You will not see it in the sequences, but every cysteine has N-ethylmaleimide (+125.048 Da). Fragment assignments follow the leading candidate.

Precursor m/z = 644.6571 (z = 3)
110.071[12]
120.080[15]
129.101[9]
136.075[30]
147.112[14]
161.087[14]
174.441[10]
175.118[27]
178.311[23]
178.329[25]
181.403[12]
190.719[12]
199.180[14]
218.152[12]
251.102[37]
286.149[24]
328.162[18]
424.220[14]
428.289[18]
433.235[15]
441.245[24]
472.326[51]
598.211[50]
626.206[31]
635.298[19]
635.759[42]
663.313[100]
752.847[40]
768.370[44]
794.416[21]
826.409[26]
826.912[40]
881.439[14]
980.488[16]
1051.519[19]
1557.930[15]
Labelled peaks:
| m/z | ion |
|---|---|
| 768.370 | b6 |
| 752.847 | b13^2+ |
| 136.075 | immonium Y |
| 794.416 | y7 |
| 1051.519 | y10 |
| 428.289 | y4 |
| 980.488 | y9 |
| 120.080 | immonium F |
| 433.235 | y8^2+ |
| 881.439 | b7 |
| 147.112 | y1 |
| 424.220 | y8-18^2+ |
| 110.071 | immonium H |
| 218.152 | y2 |
| 129.101 | y1-18 |
Match: RAFETYIAN[Deamidated]ANHDPLAK (high)
Calculated mass: 1930.9537 Da; Explained intensity: 32%; Precursor neutral mass: 1930.949 Da; Residues the ladder does not order: R1-Y6, N11-D13, P14-L15

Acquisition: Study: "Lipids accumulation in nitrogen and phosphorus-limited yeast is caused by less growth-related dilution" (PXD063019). Species in the dataset: Yarrowia lipolytica and Rhodotorula toruloides. Sample conditions: strain: IFO0880; material: cells; method: label-free data-dependent acquisition, Orbitrap Fusion Lumos. The proteins had been digested by trypsin. These are HCD spectra.